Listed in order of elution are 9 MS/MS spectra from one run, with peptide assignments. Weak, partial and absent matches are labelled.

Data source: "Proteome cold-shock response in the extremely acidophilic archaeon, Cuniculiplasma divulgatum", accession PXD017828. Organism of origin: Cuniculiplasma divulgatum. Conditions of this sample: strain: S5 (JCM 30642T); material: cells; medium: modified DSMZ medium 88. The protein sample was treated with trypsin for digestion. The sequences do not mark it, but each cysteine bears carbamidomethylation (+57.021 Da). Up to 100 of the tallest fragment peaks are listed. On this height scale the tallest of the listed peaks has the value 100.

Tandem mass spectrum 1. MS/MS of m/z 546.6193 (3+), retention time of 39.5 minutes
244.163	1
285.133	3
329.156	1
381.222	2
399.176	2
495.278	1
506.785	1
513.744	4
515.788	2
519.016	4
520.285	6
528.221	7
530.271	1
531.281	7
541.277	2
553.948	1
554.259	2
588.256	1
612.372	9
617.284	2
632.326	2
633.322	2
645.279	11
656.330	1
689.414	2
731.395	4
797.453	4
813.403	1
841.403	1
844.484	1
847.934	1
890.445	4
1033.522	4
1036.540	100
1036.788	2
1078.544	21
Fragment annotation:
612.372 → y6
797.453 → y8 +NA
329.156 → b3 +RGD
588.256 → b5 +VC
645.279 → b6 +G
841.403 → b8 +PV
513.744 → b10++ +NA
617.284 → a6
813.403 → a8
Peptide call: RGDVCGPVNAPPTVAK (prob. 90%)
Bonds covered: 5 of 15
Protein: Elongation factor 1-alpha (tuf, A0A1N5VKZ6)
Residues whose order the peaks leave open: R1-D3, V4-C5, P7-V8, N9-A10, P11-K16

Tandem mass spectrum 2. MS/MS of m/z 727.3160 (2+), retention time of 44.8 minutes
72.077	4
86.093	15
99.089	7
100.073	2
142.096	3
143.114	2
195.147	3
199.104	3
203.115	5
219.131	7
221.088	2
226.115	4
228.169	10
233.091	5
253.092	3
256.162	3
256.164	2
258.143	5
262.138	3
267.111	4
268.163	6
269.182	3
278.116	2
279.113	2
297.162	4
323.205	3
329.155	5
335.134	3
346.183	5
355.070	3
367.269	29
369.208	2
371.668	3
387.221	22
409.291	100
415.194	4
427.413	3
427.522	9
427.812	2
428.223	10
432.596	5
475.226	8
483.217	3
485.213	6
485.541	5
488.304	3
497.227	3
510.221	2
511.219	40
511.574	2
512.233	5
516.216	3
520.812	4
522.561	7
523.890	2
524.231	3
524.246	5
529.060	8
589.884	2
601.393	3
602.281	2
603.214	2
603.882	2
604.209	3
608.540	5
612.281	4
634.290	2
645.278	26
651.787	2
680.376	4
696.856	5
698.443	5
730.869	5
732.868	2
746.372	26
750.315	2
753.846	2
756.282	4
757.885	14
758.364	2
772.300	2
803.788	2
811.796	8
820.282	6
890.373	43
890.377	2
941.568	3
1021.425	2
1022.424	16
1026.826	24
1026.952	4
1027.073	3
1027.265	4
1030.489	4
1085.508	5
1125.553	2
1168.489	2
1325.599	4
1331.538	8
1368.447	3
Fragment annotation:
346.183 → y3 +GNR
475.226 → y4 +E
612.281 → y5 +H
890.373 → y7 +YD
1021.425 → y8 +M
511.219 → y8++
1168.489 → y9 +F
634.290 → y10++ +V
329.155 → y3-NH3
415.194 → b4-H2O
258.143 → a3
Peptide call: EGVFMYDHEGNR (prob. 98%)
Bonds covered: 7 of 11
Protein: CDGSH-type zinc finger domain protein (CPM_0280, A0A1N5SPP9)
Residues whose order the peaks leave open: E1-G2, Y6-D7, G10-R12

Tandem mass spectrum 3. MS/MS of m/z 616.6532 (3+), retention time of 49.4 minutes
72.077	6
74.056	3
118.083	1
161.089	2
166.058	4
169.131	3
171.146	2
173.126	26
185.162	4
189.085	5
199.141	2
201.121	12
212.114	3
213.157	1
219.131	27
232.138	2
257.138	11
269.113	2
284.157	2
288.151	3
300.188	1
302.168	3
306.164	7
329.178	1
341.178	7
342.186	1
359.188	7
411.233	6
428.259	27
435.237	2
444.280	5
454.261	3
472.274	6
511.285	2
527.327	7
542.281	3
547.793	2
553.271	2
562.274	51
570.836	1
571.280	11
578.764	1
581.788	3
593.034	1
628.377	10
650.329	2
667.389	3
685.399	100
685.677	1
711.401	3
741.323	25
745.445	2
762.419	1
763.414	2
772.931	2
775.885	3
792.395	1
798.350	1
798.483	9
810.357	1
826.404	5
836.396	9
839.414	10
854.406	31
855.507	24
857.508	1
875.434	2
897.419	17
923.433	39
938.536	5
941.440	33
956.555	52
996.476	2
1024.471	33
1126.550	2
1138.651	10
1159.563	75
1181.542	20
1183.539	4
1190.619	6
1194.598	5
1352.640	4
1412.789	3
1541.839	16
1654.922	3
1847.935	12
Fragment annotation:
435.237 → y3 +CKK
792.395 → y6 +EEV
1352.640 → y12
199.141 → b2 +VV
300.188 → b3 +T
171.146 → a2
1847.935 → parent
Peptide call: VVTPVSSSDALEEVCKK (prob. 90%)
Bonds covered: 5 of 16
Protein: Phosphomannomutase/phosphoglucomutase (CPM_0370, A0A1N5SY71)
Residues whose order the peaks leave open: P4-V5, S6-L11, E12-V14, C15-K17

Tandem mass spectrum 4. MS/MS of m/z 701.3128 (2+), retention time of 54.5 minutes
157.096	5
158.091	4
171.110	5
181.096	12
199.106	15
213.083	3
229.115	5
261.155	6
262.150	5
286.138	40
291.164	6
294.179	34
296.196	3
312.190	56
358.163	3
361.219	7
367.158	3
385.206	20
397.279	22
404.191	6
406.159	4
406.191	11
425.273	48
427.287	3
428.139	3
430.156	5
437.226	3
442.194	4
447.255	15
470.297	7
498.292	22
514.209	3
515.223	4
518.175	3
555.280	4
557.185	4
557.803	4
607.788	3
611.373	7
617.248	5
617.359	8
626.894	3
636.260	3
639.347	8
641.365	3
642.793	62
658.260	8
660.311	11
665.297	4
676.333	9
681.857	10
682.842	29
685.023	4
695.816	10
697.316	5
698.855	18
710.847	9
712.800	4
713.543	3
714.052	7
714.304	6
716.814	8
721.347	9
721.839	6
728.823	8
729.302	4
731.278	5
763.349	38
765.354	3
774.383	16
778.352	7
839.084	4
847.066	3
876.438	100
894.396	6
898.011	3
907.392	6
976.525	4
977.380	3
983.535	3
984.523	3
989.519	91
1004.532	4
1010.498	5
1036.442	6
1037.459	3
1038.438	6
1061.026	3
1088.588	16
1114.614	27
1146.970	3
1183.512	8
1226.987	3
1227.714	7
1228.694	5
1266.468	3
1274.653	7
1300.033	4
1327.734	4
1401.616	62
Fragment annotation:
778.352 → y6
907.392 → y7 +E
1036.442 → y8 +E
1183.512 → y9 +F
158.091 → y1-NH3
1401.616 → parent
Peptide call: AFFEEICESNR (prob. 90%)
Bonds covered: 4 of 10
Protein: Uncharacterized protein (CSP5_1594, A0A1N5VZM3)
Residues whose order the peaks leave open: A1-F2, I6-R11

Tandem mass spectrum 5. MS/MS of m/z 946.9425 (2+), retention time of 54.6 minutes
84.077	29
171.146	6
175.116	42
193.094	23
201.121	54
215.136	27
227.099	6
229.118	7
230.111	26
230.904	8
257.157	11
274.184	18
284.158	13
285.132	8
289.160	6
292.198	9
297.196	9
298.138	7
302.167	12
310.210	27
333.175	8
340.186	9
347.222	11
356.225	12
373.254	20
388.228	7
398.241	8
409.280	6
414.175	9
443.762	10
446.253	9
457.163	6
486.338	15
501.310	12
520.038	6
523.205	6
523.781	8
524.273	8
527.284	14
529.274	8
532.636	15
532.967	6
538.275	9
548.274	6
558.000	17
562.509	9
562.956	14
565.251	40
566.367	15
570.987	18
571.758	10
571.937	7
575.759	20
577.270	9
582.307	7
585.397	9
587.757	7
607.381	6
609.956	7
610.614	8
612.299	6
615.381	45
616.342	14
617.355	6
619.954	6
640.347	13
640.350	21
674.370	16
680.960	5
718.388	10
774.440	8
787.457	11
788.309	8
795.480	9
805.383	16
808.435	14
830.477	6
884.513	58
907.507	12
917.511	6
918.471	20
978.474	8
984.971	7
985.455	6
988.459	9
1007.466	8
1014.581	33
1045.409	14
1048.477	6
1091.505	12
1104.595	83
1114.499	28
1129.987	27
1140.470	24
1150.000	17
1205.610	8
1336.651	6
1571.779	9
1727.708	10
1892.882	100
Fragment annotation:
175.116 → y1 +R
289.160 → y2 +N
388.228 → y3 +V
501.310 → y4 +L
616.342 → y5 +D
830.477 → y7 +IT
917.511 → y8 +S
285.132 → b2 +FH
414.175 → b3 +E
788.309 → b6 +MQD
1045.409 → b9-H2O
523.205 → b9-H2O++
1892.882 → parent
Peptide call: FHEMQDSTSITDLVNR (prob. 90%)
Bonds covered: 10 of 15
Residues whose order the peaks leave open: F1-H2, M4-D6, S7-T8, I10-T11

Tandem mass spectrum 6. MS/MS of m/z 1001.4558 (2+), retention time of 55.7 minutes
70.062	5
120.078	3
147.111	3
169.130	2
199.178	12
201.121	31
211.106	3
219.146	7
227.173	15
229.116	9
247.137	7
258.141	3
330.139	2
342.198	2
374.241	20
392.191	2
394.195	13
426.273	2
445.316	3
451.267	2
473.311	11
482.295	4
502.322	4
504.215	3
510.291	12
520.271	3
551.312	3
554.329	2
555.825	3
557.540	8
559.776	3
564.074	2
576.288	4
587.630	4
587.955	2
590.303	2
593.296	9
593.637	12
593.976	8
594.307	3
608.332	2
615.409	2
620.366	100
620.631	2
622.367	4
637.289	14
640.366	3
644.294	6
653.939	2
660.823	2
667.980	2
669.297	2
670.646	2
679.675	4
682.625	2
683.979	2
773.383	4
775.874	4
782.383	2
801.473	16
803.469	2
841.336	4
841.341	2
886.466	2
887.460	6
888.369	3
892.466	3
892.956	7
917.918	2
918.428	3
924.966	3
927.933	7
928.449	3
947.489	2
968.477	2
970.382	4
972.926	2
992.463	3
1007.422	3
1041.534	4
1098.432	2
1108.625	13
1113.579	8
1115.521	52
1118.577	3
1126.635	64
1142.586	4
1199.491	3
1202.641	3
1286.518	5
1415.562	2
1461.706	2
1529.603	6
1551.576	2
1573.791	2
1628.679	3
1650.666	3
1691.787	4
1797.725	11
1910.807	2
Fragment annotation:
841.336 → y7
970.382 → y8 +E
1098.432 → y9 +Q
1199.491 → y10 +T
1286.518 → y11 +S
1415.562 → y12 +E
1529.603 → y13 +N
1628.679 → y14 +V
888.369 → y15++ +F
227.173 → b2 +LL
374.241 → b3 +F
473.311 → b4 +V
886.466 → b8-H2O
887.460 → b8-NH3
199.178 → a2
445.316 → a4
992.463 → parent-H2O++
120.078 → imm F
Peptide call: LLFVNESTQEGDESDYR (prob. 99%)
Bonds covered: 9 of 16
Protein: FeS assembly protein SufD (CPM_0642, A0A1N5TRT7)
Residues whose order the peaks leave open: G11-R17

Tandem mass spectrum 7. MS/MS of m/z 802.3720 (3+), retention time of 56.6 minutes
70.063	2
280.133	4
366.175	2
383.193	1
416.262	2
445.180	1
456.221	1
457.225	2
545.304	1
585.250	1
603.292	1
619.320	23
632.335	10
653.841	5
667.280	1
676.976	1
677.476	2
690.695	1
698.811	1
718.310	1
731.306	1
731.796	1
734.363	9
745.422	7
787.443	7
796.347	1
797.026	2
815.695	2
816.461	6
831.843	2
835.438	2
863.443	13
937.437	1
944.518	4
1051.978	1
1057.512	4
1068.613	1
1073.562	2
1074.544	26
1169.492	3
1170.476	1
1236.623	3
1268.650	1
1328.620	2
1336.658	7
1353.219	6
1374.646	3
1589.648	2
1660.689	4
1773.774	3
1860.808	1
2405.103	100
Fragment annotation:
416.262 → y4
545.304 → y5 +E
632.335 → y6 +S
745.422 → y7 +L
816.461 → y8 +A
944.518 → y9 +Q
1073.562 → y10 +E
1236.623 → y11 +Y
445.180 → b4
1169.492 → b11
585.250 → b11++
731.306 → b13++ +YE
1589.648 → b14 +Q
1660.689 → b15 +A
1773.774 → b16 +L
1860.808 → b17 +S
1051.978 → b19++ +EI
2405.103 → parent
Peptide call: YHGSPPASNEEYEQALSEIGAR (prob. 90%)
Bonds covered: 10 of 21
Residues whose order the peaks leave open: Y1-S4, P5-E11, G20-R22

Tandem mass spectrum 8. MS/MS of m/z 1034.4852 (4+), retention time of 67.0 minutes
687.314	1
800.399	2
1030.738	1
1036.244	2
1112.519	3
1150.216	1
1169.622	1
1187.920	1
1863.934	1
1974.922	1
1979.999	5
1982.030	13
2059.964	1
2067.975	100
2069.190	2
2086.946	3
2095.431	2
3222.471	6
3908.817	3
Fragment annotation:
3222.471 → y29
1112.519 → y30+++ +I
1150.216 → y31+++ +L
1187.920 → y32+++ +L
687.314 → b6
800.399 → b7 +L
2067.975 → parent++
Peptide call: VQCDALLINDDSQSLTFPHDEIYEPTATFSHEASVGK (prob. 60%) or another sequence or form (prob. 40%)

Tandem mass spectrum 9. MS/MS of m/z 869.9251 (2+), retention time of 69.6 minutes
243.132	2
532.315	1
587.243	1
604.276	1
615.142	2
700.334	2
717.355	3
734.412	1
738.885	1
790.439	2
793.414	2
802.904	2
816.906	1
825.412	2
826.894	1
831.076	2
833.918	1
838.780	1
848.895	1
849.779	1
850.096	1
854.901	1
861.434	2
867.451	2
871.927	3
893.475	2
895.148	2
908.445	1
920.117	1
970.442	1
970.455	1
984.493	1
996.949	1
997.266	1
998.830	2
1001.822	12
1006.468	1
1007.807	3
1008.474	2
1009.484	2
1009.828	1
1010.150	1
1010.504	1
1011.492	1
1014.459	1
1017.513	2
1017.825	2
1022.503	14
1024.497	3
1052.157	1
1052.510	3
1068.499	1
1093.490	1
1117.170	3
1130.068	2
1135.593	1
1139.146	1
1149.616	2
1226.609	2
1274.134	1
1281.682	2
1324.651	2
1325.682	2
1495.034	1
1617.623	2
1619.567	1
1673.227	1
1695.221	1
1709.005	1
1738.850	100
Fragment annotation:
1022.503 → y8
1135.593 → y9 +L
738.885 → y12++ +LNN
604.276 → b5
717.355 → b6 +L
587.243 → b5-NH3
700.334 → b6-NH3
1738.850 → parent
Peptide call: FDLNNLPFCQITEK (prob. 60%) or another sequence or form (prob. 40%)